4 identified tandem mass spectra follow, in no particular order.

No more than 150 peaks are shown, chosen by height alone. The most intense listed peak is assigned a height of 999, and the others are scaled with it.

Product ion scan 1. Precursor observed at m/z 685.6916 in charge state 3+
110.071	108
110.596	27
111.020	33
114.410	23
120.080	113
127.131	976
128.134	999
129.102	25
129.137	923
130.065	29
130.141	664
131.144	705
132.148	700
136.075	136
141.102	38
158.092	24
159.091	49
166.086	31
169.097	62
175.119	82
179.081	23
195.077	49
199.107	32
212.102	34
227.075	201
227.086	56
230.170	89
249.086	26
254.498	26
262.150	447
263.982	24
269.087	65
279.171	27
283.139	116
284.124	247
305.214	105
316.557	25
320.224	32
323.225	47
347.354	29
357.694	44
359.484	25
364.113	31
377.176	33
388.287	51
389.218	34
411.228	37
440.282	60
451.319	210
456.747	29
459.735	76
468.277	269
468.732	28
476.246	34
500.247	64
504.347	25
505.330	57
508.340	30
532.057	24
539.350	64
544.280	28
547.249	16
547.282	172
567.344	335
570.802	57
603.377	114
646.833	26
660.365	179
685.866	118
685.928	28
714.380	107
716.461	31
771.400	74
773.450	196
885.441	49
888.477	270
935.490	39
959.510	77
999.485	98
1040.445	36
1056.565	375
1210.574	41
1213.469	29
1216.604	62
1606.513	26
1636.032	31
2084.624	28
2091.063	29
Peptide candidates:
- (+304.21)-YVM(+15.99)GNNPADLLAVDSR: high
PTMs: a TMTpro tag on the N-terminus and oxidation on M3
Precursor error: +5.0 ppm
Share of listed intensity explained: 77%
From protein: Desmoglein-1 (DSG1, Q02413)
Peak annotations: 128.13 -> reporter ion, 127.13 -> reporter ion, 129.14 -> reporter ion, 131.14 -> reporter ion, 132.15 -> reporter ion, 130.14 -> reporter ion, 262.15 -> y(2), 1056.57 -> y(10), 567.34 -> b(2), 888.48 -> y(8), 468.28 -> b(1), 284.12 -> int PAD, 773.45 -> y(7), 660.37 -> y(6), 547.28 -> y(5), 136.08 -> Y immonium, 283.14 -> int NPA, 714.38 -> b(3), 305.21 -> intact tag, 999.49 -> b(6), 175.12 -> y(1), 959.51 -> y(9), 771.40 -> b(4), 539.35 -> a(2), 169.10 -> int PA, 440.28 -> a(1), 885.44 -> b(5), 935.49 -> b(6)-CH4SO, 141.10 -> int PA-CO, 212.10 -> int NP, 476.25 -> y(4), 377.18 -> y(3), 158.09 -> y(1)-NH3

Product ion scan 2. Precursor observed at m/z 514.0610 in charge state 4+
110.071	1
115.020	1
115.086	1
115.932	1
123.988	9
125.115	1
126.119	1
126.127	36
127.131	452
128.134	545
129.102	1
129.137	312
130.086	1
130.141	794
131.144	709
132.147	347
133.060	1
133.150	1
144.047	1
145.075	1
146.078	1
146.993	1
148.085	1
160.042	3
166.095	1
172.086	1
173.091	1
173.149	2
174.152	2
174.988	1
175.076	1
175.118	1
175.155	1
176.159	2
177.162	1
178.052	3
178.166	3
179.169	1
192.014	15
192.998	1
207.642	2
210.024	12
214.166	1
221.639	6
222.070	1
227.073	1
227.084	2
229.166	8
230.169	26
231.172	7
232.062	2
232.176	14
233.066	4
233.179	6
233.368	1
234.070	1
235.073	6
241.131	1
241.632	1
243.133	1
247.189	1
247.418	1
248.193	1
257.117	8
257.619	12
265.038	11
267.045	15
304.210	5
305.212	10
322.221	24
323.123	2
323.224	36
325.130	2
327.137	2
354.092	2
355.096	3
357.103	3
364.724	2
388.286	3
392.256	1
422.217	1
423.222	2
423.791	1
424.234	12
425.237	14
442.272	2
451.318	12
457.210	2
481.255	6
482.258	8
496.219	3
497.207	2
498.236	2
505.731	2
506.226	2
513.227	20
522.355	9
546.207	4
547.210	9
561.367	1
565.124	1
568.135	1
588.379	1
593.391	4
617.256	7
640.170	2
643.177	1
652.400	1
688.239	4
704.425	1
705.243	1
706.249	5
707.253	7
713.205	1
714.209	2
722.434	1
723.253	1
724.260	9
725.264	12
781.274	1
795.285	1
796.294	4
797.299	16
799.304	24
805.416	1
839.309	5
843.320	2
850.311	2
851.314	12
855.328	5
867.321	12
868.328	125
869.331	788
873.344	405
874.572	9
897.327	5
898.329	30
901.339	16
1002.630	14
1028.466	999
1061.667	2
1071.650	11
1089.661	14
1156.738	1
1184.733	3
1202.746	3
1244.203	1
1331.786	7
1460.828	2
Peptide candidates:
- (+304.21)-HK(+304.21)QSLEEAAK(+304.21): high
PTMs: a TMTpro tag on the N-terminus, a TMTpro tag on K2 and a TMTpro tag on K10
Precursor error: -0.0 ppm
Share of listed intensity explained: 53%
From protein: Desmoplakin (Dsp, F1LMV6)
Peak annotations: 130.14 -> reporter ion, 131.14 -> reporter ion, 128.13 -> reporter ion, 127.13 -> reporter ion, 132.15 -> reporter ion, 129.14 -> reporter ion, 126.13 -> reporter ion, 1089.66 -> b(4), 1002.63 -> b(3), 451.32 -> y(1), 1071.65 -> b(4)-H2O, 305.21 -> intact tag, 874.57 -> b(2), 522.36 -> y(2), 1331.79 -> b(6), 221.64 -> b(1)++, 593.39 -> y(3), 1202.75 -> b(5), 1184.73 -> b(5)-H2O, 1061.67 -> a(4), 442.27 -> b(1), 1460.83 -> b(7), 722.43 -> y(4), 126.12 -> reporter ion, 110.07 -> H immonium, 704.43 -> y(4)-H2O, 133.15 -> reporter ion

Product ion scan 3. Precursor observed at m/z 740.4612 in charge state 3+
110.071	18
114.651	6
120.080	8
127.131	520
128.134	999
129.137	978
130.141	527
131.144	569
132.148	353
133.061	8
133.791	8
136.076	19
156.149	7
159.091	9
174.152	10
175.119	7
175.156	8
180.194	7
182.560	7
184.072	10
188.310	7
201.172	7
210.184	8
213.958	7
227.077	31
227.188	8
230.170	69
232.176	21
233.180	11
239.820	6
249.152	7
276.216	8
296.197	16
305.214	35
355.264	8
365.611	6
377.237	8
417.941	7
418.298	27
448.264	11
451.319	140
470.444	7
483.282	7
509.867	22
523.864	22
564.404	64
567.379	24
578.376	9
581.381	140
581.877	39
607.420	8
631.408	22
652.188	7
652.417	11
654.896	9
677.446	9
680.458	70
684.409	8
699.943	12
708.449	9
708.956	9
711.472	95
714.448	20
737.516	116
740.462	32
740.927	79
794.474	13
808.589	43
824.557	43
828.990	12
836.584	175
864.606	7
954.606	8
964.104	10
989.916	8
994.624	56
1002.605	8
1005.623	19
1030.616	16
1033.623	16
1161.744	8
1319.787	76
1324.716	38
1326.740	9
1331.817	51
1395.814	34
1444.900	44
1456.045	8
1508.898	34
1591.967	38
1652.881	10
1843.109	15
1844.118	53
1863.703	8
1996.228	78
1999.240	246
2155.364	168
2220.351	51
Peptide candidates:
- (+304.21)-K(+304.21)VPLDM(+15.99)SLFLK(+304.21): very high
PTMs: a TMTpro tag on the N-terminus, a TMTpro tag on K1, oxidation on M6 and a TMTpro tag on K11
Precursor error: +1.7 ppm
Share of listed intensity explained: 77%
From protein: Unconventional myosin-Va (Myo5a, Q9QYF3)
Peak annotations: 128.13 -> reporter ion, 129.14 -> reporter ion, 131.14 -> reporter ion, 130.14 -> reporter ion, 127.13 -> reporter ion, 132.15 -> reporter ion, 836.58 -> b(2), 581.38 -> b(5)++, 451.32 -> y(1), 737.52 -> b(1), 711.47 -> y(3), 1319.79 -> y(9)-CH4SO, 564.40 -> y(2), 994.62 -> y(6)-CH4SO, 1331.82 -> b(7)-CH4SO, 1444.90 -> b(8)-CH4SO, 824.56 -> y(4), 808.59 -> a(2), 581.88 -> b(5)++ isotope, 1591.97 -> b(9)-CH4SO, 305.21 -> intact tag, 1395.81 -> b(7), 1508.90 -> b(8), 740.46 -> precursor+++, 523.86 -> b(4)++, 654.90 -> b(6)++, 120.08 -> F immonium, 1161.74 -> b(5)

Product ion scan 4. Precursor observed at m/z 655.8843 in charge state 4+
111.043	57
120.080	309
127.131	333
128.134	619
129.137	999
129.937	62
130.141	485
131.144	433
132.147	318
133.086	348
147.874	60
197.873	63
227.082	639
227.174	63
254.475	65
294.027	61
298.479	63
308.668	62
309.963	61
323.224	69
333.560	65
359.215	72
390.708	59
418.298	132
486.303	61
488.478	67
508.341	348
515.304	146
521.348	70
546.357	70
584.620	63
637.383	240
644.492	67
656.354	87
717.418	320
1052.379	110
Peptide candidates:
- (+304.21)-LQNGLQALLISDLSNVEGK(+304.21): high
PTMs: a TMTpro tag on the N-terminus and a TMTpro tag on K19
Precursor error: -0.4 ppm
Share of listed intensity explained: 60%
From protein: Nardilysin (Nrdc, P47245)
Peak annotations: 129.14 -> reporter ion, 128.13 -> reporter ion, 130.14 -> reporter ion, 131.14 -> reporter ion, 508.34 -> y(2), 127.13 -> reporter ion, 717.42 -> b(4), 132.15 -> reporter ion, 637.38 -> y(3), 418.30 -> b(1), 546.36 -> b(2)

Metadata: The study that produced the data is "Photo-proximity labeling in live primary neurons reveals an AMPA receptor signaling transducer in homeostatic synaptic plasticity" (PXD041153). Sample source (organism): Rattus norvegicus. The protease used was trypsin. MS instrument: Orbitrap Exploris 480. Where isotope peaks gave a fragment's charge, it was converted to its singly charged m/z.